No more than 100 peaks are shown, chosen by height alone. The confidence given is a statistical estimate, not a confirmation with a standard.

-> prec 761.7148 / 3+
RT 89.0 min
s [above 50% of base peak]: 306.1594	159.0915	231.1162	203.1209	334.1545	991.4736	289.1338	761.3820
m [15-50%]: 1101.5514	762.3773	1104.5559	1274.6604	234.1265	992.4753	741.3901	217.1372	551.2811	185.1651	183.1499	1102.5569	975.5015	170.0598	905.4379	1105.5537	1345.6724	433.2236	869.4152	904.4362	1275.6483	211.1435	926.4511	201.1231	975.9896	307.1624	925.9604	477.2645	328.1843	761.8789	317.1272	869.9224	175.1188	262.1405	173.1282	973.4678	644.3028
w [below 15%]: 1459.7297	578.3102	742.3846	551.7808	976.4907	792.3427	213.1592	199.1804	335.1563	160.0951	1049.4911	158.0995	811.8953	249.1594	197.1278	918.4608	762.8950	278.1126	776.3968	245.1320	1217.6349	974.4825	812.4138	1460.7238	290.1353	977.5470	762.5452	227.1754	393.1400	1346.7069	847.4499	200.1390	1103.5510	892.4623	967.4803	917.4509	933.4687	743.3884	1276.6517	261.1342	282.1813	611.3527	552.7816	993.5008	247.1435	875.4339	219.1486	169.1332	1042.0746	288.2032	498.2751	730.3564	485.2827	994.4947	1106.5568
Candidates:
* WFVLDYNAGLLSYYTSKDK: 99%
Modifications: none
Monoisotopic mass: 2282.1259 Da
Error: -1.5 ppm
Explained intensity: 44%
Protein match: Oxysterol-binding protein-related protein 9 (OSBPL9, Q96SU4)
Position in protein: 23-41
Species: Homo sapiens
Stretches of unproven order: W1-F2, S16-K17, D18-K19
Fragment ions: 262.1405 y(2), 477.2645 y(4), 578.3102 y(5), 741.3901 y(6), 904.4362 y(7), 991.4736 y(8), 1104.5559 y(9), 1217.6349 y(10), 1274.6604 y(11), 1345.6724 y(12), 1459.7297 y(13), 811.8953 y(14)^2+, 869.4152 y(15)^2+, 925.9604 y(16)^2+, 975.5015 y(17)^2+, 334.1545 b(2), 433.2236 b(3), 973.4678 y(8)-18, 917.4509 y(16)-17^2+, 1049.4911 b(9)-17, 1275.6483 b(11)-17, 306.1594 a(2), 328.1843 int VLD, 393.1400 int DYN, 159.0915 imm W, 160.0951 imm W isotope, 307.1624 a(2) isotope, 335.1563 b(2) isotope, 869.9224 y(15)^2+ isotope, 905.4379 y(7) isotope, 992.4753 y(8) isotope, 1105.5537 y(9) isotope, 1106.5568 y(9) 2nd isotope, 1276.6517 b(11)-17 isotope, 1460.7238 y(13) isotope

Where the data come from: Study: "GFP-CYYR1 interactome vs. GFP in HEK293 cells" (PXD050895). The sample originates from Homo sapiens. Sample conditions: strain: HEK293; material: cell lysate; extract: GFP-Trap affinity pull-down. The digestion used trypsin. For these measurements the instrument was Q Exactive HF-X and fragmentation was done by HCD.